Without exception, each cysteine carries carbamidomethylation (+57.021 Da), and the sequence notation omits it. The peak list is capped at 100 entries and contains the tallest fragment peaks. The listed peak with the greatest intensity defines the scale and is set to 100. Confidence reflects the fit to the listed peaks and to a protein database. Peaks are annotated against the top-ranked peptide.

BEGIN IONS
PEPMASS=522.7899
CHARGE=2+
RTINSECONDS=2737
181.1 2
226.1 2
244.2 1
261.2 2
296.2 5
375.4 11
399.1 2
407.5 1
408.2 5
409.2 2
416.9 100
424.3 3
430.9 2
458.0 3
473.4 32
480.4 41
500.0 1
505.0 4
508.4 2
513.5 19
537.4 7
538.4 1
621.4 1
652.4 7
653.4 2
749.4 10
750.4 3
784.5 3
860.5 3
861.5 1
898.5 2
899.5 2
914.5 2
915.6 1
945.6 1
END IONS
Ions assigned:
y(2) 261.2
y(3) 424.3
y(4) 537.4
y(5) 652.4
y(6) 749.4
y(7)++ 416.9
y(8)++ 473.4
b(3) 296.2
b(5) 508.4
b(6) 621.4
b(7) 784.5
b(8) 898.5
y(6)++ or b(4)-H2O 375.4
precursor-H2O++ 513.5
y(4) M+1 538.4
y(5) M+1 653.4
y(6) M+1 750.4
Top hit: VLT[Dehydrated]PDLYNK
Estimated confidence: fairly confident
Chemical formula: C49H77N11O14 | Theoretical neutral mass: 1043.5651 Da | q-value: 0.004 | Organism: Mus musculus | Stretches of unproven order: none

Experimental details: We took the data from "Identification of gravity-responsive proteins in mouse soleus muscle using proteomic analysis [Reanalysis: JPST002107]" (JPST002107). Sample from Mus musculus. Soleus muscle proteins, apparently split into soluble and insoluble fractions, tryptic digestion, LC-MS/MS data-dependent acquisition on LTQ Orbitrap Elite; Mascot search against UniProt, 1% FDR; label-free quantification in Progenesis. Sample conditions: strain: C57BL/6J; material: soleus muscle; treatment: hypergravity. Proteins were proteolysed with trypsin. What were the spectra measured on? LTQ Orbitrap Elite. Fragment masses are of low resolution, good to about 0.5 m/z.